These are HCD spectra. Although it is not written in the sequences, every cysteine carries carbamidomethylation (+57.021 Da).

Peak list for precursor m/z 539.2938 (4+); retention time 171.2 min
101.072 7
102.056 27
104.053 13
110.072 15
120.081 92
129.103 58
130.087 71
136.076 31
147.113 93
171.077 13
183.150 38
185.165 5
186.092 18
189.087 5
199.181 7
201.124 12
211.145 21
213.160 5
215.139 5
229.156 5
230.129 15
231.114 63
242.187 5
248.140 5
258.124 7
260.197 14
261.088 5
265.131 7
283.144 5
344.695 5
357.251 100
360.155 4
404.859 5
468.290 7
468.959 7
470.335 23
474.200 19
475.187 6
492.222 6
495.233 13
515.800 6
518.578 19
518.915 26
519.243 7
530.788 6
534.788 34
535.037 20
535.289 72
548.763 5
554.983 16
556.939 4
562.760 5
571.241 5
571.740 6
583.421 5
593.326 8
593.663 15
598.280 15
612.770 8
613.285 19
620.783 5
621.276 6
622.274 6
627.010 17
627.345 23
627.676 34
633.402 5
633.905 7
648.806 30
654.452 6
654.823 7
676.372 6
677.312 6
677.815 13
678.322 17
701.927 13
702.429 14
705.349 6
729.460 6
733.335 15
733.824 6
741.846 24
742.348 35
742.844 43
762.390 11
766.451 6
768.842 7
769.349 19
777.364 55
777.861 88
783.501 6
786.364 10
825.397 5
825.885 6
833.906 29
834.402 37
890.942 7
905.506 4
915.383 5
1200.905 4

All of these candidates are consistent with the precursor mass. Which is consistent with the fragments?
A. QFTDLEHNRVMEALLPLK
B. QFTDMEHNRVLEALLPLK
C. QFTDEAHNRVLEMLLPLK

Candidate B: QFTDMEHNRVLEALLPLK. Series b and y, matched ions: 11 for A, 15 for B and 9 for C.

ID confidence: 0.99
Ion assignments:
m/z 147.113: y(1)
m/z 260.197: y(2)
m/z 357.251: y(3)
m/z 470.335: y(4)
m/z 583.421: y(5)
m/z 654.452: y(6)
m/z 783.501: y(7)
m/z 633.402: y(11)++
m/z 701.927: y(12)++
m/z 468.290: y(12)+++
m/z 766.451: y(13)++
m/z 554.983: y(14)+++
m/z 593.326: y(15)+++
m/z 627.010: y(16)+++
m/z 786.364: b(13)++
m/z 129.103: y(1)-H2O
m/z 130.087: y(1)-NH3
m/z 242.187: y(2)-H2O
m/z 258.124: b(2)-H2O
m/z 360.155: b(3)-NH3
m/z 474.200: b(4)-H2O
m/z 475.187: b(4)-NH3
m/z 571.241: b(9)-H2O++
m/z 571.740: b(9)-NH3++
m/z 620.783: b(10)-H2O++
m/z 621.276: b(10)-NH3++
m/z 677.815: b(11)-NH3++
m/z 741.846: b(12)-H2O++
m/z 777.364: b(13)-H2O++
m/z 777.861: b(13)-NH3++
m/z 833.906: b(14)-H2O++
m/z 834.402: b(14)-NH3++
m/z 890.942: b(15)-NH3++
m/z 101.072: a(1)
m/z 248.140: a(2)
m/z 534.788: p-H2O++++
m/z 535.037: p-NH3++++
m/z 183.150: int LP-CO
m/z 185.165: int VL-CO
m/z 211.145: int LP
m/z 213.160: int VL
m/z 261.088: int ME
m/z 102.056: immonium E
m/z 104.053: immonium M
m/z 110.072: immonium H
m/z 120.081: immonium F
m/z 593.663: y(15)+++ 13C
m/z 627.345: y(16)+++ 13C
m/z 627.676: y(16)+++ 13C2
m/z 633.905: y(11)++ 13C
m/z 678.322: b(11)-NH3++ 13C
m/z 702.429: y(12)++ 13C
m/z 742.348: b(12)-H2O++ 13C
m/z 742.844: b(12)-H2O++ 13C2